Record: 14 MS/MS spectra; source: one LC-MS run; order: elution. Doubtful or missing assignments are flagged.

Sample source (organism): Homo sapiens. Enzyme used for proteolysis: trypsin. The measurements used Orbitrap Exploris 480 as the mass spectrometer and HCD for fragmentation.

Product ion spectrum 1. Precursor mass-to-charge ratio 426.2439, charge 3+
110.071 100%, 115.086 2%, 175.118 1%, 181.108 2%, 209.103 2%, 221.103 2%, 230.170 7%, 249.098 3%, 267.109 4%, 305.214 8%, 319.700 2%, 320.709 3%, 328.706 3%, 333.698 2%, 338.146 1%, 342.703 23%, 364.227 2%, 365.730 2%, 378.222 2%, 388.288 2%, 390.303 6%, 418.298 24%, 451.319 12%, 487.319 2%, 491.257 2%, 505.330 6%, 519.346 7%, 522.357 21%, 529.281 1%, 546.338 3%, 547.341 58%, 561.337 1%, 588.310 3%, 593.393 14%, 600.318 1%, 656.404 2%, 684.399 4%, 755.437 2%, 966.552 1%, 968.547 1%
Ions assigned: 418.30 -> b1, 305.21 -> whole tag, 390.30 -> a1, 505.33 -> b2, 588.31 -> y5, 491.26 -> y4, 487.32 -> b2-18, 175.12 -> y1
Putative IDs:
1. (+304.21)-LSPSPTSQR (0.90)

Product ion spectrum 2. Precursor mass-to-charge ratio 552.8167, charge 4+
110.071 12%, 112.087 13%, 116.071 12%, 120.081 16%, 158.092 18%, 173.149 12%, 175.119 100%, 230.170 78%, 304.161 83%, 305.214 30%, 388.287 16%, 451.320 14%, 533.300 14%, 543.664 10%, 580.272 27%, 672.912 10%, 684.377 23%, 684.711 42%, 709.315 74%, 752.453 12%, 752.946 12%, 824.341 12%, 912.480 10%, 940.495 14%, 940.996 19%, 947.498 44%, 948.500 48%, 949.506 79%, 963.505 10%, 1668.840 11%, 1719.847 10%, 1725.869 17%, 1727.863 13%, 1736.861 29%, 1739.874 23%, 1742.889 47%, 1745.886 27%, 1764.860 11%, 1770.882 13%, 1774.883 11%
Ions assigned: 175.12 -> y1, 304.16 -> y2, 709.32 -> y5, 305.21 -> whole tag, 580.27 -> y4, 158.09 -> y1-17, 120.08 -> imm. F, 112.09 -> imm. R-17, 824.34 -> y6, 543.66 -> b6^3+
Putative IDs:
1. (+304.21)-K(+304.21)NTK(+304.21)DEFEER (0.99)

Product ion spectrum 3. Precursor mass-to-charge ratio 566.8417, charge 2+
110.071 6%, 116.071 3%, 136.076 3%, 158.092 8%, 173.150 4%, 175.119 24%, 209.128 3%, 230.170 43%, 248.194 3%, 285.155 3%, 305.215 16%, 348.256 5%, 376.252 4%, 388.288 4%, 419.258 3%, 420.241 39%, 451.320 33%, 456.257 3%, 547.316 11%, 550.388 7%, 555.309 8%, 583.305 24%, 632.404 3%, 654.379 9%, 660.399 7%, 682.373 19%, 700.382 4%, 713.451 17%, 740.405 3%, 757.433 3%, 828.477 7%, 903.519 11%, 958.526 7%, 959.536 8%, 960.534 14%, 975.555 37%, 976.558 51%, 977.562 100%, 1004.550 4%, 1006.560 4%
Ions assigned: 175.12 -> y1, 305.22 -> whole tag, 547.32 -> b3, 158.09 -> y1-17, 660.40 -> b4, 348.26 -> a1, 376.25 -> b1, 740.41 -> y7-17, 632.40 -> a4, 757.43 -> y7, 456.26 -> y4-17
Putative IDs:
1. (+304.21)-ANGIQGLR (0.90)

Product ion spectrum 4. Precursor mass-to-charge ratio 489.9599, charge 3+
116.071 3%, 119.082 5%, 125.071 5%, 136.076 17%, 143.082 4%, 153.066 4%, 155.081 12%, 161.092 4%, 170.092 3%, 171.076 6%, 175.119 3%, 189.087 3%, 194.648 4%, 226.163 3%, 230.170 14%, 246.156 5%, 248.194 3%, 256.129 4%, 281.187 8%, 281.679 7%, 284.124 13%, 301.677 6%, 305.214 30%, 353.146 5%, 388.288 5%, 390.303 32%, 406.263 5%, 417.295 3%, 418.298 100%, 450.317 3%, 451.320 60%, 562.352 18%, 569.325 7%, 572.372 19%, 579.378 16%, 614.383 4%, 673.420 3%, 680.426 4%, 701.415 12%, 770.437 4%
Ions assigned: 418.30 -> b1, 451.32 -> y1, 390.30 -> a1, 305.21 -> whole tag, 572.37 -> b3, 562.35 -> y2-17, 579.38 -> y2, 284.12 -> int(PGE), 701.42 -> b4, 155.08 -> int(PG), 281.68 -> y2-17^2+, 171.08 -> int(ST-18), 770.44 -> b5-18, 161.09 -> int(ST-28), 680.43 -> y3, 673.42 -> a4, 189.09 -> int(ST), 226.16 -> y1^2+
Putative IDs:
1. (+304.21)-IPGESTQK(+304.21) (0.99)

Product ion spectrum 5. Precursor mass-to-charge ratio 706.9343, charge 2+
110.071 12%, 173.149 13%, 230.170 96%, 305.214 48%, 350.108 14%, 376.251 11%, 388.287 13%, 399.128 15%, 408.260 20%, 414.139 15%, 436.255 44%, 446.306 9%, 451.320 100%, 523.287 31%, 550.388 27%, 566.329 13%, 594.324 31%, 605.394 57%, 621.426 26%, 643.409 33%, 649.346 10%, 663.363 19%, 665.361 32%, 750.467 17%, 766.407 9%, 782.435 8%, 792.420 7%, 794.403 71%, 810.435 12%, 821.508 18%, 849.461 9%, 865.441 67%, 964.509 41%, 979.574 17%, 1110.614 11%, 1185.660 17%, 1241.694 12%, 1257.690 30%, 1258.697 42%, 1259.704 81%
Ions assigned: 451.32 -> y1, 305.21 -> whole tag, 649.35 -> b3, 849.46 -> b5
Putative IDs:
1. (+304.21)-TENVTLK(+304.21) (0.60)
2. none of these (0.40)
Looks chimeric with: (+304.21)-MSAAEAVK(+304.21), 2+, precursor 707.91. Ions: 523.29 -> b2, 550.39 -> y2, 594.32 -> b3, 621.43 -> y3, 665.36 -> b4, 750.47 -> y4, 794.40 -> b5, 821.51 -> y5, 865.44 -> b6, 964.51 -> b7, 979.57 -> y7

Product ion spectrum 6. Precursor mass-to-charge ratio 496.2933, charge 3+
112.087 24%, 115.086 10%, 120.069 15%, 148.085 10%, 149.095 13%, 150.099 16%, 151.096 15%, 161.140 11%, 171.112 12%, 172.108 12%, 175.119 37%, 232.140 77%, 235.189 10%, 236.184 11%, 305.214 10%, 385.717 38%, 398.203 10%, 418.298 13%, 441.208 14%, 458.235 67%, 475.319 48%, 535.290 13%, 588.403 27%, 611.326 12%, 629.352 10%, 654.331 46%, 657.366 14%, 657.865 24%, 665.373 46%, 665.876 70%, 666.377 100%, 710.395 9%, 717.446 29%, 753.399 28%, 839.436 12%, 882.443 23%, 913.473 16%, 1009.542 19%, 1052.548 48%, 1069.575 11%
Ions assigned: 232.14 -> y2, 458.24 -> y4, 475.32 -> b2, 1052.55 -> y10-17, 654.33 -> y6-17, 385.72 -> y7^2+, 175.12 -> y1, 717.45 -> b4, 753.40 -> y7-17, 588.40 -> b3, 112.09 -> imm. R-17, 882.44 -> y8-17, 441.21 -> y4-17, 535.29 -> y10^2+, 418.30 -> b1, 171.11 -> int(GL), 1069.58 -> y10, 305.21 -> whole tag
Putative IDs:
1. (+304.21)-LGLEVGRPEGR (0.99)

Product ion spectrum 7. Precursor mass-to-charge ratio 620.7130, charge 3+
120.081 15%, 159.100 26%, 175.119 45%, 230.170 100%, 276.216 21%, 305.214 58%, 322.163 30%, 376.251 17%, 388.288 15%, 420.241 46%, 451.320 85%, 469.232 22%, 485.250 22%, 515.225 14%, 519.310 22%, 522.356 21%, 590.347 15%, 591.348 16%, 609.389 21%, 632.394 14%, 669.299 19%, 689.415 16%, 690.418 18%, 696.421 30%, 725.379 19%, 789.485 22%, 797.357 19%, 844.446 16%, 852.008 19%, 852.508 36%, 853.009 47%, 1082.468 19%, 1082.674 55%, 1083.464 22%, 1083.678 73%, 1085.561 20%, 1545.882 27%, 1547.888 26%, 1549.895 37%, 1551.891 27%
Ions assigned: 451.32 -> y1, 305.21 -> whole tag, 420.24 -> b1, 519.31 -> b2, 632.39 -> b3
Putative IDs:
1. (+304.21)-DVLSEK(+304.21)EK(+304.21) (0.90)

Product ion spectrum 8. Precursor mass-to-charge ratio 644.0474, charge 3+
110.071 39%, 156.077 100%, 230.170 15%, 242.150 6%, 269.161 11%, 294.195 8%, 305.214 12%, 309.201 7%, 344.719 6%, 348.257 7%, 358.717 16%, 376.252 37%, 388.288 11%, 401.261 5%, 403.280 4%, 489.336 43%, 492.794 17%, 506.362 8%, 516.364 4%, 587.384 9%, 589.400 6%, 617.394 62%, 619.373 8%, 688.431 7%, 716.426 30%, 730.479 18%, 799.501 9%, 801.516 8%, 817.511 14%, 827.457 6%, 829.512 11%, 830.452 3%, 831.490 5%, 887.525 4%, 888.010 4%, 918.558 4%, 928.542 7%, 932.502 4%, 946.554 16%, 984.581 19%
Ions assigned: 156.08 -> y1, 617.39 -> b3, 489.34 -> b2, 110.07 -> imm. H, 376.25 -> b1, 716.43 -> int(EPGK(+304.21)), 984.58 -> y6, 730.48 -> b4, 492.79 -> y6^2+, 946.55 -> b6, 817.51 -> b5, 305.21 -> whole tag, 829.51 -> int(PGK(+304.21)EI), 269.16 -> y2, 799.50 -> b5-18, 587.38 -> int(PGK(+304.21)), 619.37 -> int(GK(+304.21)E), 348.26 -> a1, 928.54 -> b6-18, 589.40 -> a3, 242.15 -> int(LQ), 831.49 -> b10^2+, 887.53 -> y5, 918.56 -> a6
Putative IDs:
1. (+304.21)-ALQLSEPGK(+304.21)EIH (0.99)

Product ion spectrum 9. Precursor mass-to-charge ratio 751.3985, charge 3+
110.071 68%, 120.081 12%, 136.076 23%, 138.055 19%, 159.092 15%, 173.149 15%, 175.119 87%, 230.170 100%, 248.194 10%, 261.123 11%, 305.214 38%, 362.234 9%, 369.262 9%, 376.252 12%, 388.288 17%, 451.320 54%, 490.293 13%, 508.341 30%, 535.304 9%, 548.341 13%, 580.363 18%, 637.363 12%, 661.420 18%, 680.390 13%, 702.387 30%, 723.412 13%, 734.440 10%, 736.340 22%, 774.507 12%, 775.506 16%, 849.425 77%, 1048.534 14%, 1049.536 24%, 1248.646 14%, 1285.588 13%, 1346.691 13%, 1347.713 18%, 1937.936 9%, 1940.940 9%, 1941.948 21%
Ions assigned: 175.12 -> y1, 849.43 -> y6, 305.21 -> whole tag, 702.39 -> b7^2+, 136.08 -> imm. Y, 736.34 -> y5, 159.09 -> imm. W, 1285.59 -> y10, 369.26 -> b1^2+
Putative IDs:
1. (+304.21)-K(+304.21)TEGTYDLPYWDR (0.90)

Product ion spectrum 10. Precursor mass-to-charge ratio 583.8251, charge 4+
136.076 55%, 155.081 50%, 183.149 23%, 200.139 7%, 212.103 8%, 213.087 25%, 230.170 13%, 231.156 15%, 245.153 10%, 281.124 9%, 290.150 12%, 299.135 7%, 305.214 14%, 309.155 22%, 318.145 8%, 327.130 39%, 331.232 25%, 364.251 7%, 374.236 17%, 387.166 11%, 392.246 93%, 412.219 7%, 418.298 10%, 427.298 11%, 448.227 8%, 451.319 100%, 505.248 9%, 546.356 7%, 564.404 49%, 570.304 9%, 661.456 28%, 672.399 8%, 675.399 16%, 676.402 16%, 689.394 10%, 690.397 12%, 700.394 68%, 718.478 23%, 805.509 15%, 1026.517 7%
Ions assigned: 451.32 -> y1, 392.25 -> b1, 700.39 -> b4, 136.08 -> imm. Y, 155.08 -> int(PG), 564.40 -> y2, 327.13 -> int(NPD), 661.46 -> y3, 213.09 -> int(PD), 331.23 -> y3^2+, 718.48 -> y4, 309.16 -> int(PPN), 805.51 -> y5, 305.21 -> whole tag, 318.15 -> int(PGY), 672.40 -> a4, 212.10 -> int(PN), 364.25 -> a1, 1026.52 -> b7
Putative IDs:
1. (+304.21)-SPPNPDNIAPGYSGPLK(+304.21) (0.99)

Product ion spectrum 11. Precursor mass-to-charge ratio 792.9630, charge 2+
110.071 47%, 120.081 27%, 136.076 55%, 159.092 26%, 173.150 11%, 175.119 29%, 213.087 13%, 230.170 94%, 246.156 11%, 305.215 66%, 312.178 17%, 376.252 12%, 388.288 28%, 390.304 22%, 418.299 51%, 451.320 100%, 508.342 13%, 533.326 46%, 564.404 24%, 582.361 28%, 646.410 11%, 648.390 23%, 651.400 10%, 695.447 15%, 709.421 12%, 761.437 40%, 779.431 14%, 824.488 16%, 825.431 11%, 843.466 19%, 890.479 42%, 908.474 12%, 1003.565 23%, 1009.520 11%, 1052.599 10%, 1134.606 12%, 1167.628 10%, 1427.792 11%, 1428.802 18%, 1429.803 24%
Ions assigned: 451.32 -> y1, 305.22 -> whole tag, 418.30 -> b1, 533.33 -> b2, 890.48 -> b5, 761.44 -> b4, 582.36 -> y2, 1003.57 -> b6, 390.30 -> a1, 824.49 -> y4, 695.45 -> y3, 1134.61 -> b7, 646.41 -> b3, 1052.60 -> y6, 1167.63 -> y7
Putative IDs:
1. (+304.21)-IDLDELMK(+304.21) (0.99)

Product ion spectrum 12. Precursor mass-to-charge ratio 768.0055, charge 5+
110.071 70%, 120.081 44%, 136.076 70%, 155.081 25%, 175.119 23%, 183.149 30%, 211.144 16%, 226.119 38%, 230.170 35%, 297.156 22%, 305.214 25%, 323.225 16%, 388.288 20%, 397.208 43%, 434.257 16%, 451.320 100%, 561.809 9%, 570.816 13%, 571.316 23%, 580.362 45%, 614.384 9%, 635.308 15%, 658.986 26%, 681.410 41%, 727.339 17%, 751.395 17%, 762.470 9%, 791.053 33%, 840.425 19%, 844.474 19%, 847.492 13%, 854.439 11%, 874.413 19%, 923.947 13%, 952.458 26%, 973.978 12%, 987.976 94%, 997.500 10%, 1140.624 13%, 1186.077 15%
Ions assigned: 451.32 -> y1, 987.98 -> b15^2+, 110.07 -> imm. H, 136.08 -> imm. Y, 580.36 -> y2, 120.08 -> imm. F, 397.21 -> int(PIAD), 681.41 -> y3, 226.12 -> int(GAP), 791.05 -> b19^3+, 183.15 -> int(PI-28), 658.99 -> b15^3+, 952.46 -> b14^2+, 305.21 -> whole tag, 155.08 -> int(PG), 297.16 -> int(PGAA), 844.47 -> y4, 840.43 -> b4, 874.41 -> b12^2+, 727.34 -> b3, 211.14 -> int(PI), 635.31 -> b14^3+, 1186.08 -> b19^2+, 923.95 -> b13^2+, 1140.62 -> y8, 570.82 -> y8^2+, 561.81 -> y8-18^2+
Putative IDs:
1. (+304.21)-DC(+57.02)FIIYQGHHGDVGAPIADVILPGAAYTEK(+304.21) (0.90)

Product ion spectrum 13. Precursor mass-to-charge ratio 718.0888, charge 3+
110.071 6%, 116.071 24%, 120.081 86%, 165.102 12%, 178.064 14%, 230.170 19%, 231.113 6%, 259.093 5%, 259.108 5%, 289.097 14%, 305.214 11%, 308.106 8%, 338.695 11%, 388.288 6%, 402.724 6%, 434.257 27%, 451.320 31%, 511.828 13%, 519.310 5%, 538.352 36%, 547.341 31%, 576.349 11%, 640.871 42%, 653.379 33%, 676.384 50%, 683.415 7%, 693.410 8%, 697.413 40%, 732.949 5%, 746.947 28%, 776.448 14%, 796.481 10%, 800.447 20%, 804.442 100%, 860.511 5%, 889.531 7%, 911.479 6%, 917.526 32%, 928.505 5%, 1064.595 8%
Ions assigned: 120.08 -> imm. F, 640.87 -> b6^2+, 697.41 -> b7^2+, 746.95 -> b8^2+, 116.07 -> y1, 511.83 -> b4^2+, 576.35 -> b5^2+, 305.21 -> whole tag, 796.48 -> b9^2+, 519.31 -> b2, 860.51 -> b10^2+
Putative IDs:
1. (+304.21)-VDAK(+304.21)EELVVQFGIP (0.99)

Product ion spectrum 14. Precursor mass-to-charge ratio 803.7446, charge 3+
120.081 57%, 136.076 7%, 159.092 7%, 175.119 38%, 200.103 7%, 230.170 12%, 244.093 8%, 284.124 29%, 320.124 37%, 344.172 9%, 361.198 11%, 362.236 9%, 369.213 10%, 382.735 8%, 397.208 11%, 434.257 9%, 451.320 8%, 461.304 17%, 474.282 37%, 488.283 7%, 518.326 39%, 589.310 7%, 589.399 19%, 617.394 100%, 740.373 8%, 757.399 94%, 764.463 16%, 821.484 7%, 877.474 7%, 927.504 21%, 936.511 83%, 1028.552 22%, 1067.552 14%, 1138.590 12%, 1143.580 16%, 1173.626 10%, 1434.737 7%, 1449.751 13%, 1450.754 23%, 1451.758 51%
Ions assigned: 617.39 -> b4, 757.40 -> y6, 936.51 -> b7, 120.08 -> imm. F, 518.33 -> b3, 175.12 -> y1, 320.12 -> int(FGD), 474.28 -> y3, 284.12 -> int(PAD), 1028.55 -> y9, 927.50 -> y8, 589.40 -> a4, 461.30 -> b2, 764.46 -> b5, 1143.58 -> y10, 1067.55 -> b8, 1138.59 -> b9, 397.21 -> int(IPAD), 361.20 -> y2, 369.21 -> int(TGIP), 362.24 -> b1, 344.17 -> y2-17, 740.37 -> y6-17, 244.09 -> int(QD), 589.31 -> y4, 200.10 -> int(AQ), 821.48 -> b6, 159.09 -> imm. W
Putative IDs:
1. (+304.21)-GVGVFGDMAQDTGIPADIWR (0.99)